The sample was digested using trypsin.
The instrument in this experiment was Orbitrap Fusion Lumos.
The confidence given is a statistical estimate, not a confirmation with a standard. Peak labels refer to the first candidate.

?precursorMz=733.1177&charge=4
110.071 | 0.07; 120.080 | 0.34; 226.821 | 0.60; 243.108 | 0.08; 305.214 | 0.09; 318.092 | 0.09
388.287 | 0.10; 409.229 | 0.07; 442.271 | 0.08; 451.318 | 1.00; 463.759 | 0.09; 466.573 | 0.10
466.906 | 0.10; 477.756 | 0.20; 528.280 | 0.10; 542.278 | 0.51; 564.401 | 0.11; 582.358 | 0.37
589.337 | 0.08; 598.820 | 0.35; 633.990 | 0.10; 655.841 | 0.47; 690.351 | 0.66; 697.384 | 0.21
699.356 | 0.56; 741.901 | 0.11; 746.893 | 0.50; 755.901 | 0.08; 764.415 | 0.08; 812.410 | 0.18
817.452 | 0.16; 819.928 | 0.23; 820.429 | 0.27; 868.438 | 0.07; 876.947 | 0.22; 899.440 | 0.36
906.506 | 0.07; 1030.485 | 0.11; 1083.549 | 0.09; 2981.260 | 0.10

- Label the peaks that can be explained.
  451.32 is y_1 | 582.36 is y_2 | 697.38 is y_3 | 812.41 is y_4 | 899.44 is y_5 | 1030.49 is y_6 | 442.27 is b_1 | 589.34 is b_2 | 817.45 is b_4 | 409.23 is b_4^2 | 477.76 is b_5^2 | 1083.55 is b_6 | 542.28 is b_6^2 | 598.82 is b_7^2 | 655.84 is b_8^2 | 699.36 is b_9^2 | 466.57 is b_9^3 | 755.90 is b_10^2 | 819.93 is b_11^2 | 876.95 is b_12^2 | 633.99 is b_13^3 | 690.35 is b_9-H2O^2 | 746.89 is b_10-H2O^2 | 868.44 is b_12-NH3^2 | 243.11 is int. QN | 318.09 is int. SDD | 110.07 is immonium H | 120.08 is immonium F | 305.21 is whole tag | 466.91 is b_9^3 isotope | 820.43 is b_11^2 isotope

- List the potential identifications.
  1) (tmtpro)-HFIDHEINSIQNFMSDDMK(tmtpro) (confidence 99%)

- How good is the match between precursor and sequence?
  Computed m/z 733.1172, giving +0.7 ppm error.

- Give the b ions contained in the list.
  b1, b2, b4, b5, b6, b7, b8, b9, b10, b11, b12 and b13.

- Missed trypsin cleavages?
  The peptide contains none.

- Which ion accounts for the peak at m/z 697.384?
  Peak m/z 697.384 -> y_3: the last 3 residues (DMK), charge 1+.